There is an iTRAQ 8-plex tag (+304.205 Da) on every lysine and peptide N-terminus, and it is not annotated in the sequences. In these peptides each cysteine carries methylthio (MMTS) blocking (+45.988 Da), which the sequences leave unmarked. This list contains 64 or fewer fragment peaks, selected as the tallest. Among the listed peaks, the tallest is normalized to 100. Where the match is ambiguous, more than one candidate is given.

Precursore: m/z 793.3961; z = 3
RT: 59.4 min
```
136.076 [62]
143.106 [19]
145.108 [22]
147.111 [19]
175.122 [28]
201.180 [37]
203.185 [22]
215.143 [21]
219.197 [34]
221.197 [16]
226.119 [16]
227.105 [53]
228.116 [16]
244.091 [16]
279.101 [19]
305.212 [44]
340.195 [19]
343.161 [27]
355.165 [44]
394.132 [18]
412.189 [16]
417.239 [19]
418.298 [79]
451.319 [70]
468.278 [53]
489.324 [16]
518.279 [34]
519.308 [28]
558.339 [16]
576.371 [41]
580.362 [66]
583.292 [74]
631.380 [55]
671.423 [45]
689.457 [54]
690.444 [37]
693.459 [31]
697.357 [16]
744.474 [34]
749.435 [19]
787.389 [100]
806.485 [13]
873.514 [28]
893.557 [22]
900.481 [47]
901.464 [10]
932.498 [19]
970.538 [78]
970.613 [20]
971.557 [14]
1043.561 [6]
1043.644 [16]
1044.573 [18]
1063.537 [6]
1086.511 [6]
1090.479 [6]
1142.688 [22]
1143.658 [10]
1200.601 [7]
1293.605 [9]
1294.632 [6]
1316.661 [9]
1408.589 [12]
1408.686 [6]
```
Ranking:
#1 YDFGIYDDDPEIITLER [near certain, 99%]
PTMs: only the fixed ones | Precursor error: +1.4 ppm | Bond coverage: 13 of 16 | Source protein: DnaJ homolog subfamily C member 10 (DNAJC10, Q8IXB1) | Position in protein: 120-136 | Neutral mass: 2377.166 Da | Order not shown by the fragments: F3-G4, I13-T14, L15-E16
Ion assignments: 136.076 Imm-Y | 175.122 y(1) | 305.212 cleaved tag | 417.239 y(3) | 468.278 b(1) | 583.292 b(2) | 631.380 y(5) | 744.474 y(6) | 787.389 b(4) | 873.514 y(7) | 900.481 b(5) | 970.538 y(8) | 1063.537 b(6) | 1200.601 y(10) | 1293.605 b(8)

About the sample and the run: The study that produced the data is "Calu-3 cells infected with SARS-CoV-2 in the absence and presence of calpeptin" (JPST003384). Species of origin: Homo sapiens. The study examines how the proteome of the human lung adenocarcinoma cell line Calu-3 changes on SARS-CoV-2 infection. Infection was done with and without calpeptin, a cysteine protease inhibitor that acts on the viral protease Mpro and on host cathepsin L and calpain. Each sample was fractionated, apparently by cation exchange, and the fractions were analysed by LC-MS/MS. The sample: strain: Calu-3; material: cells. The proteins were cleaved with trypsin. For these measurements the instrument was TripleTOF 5600.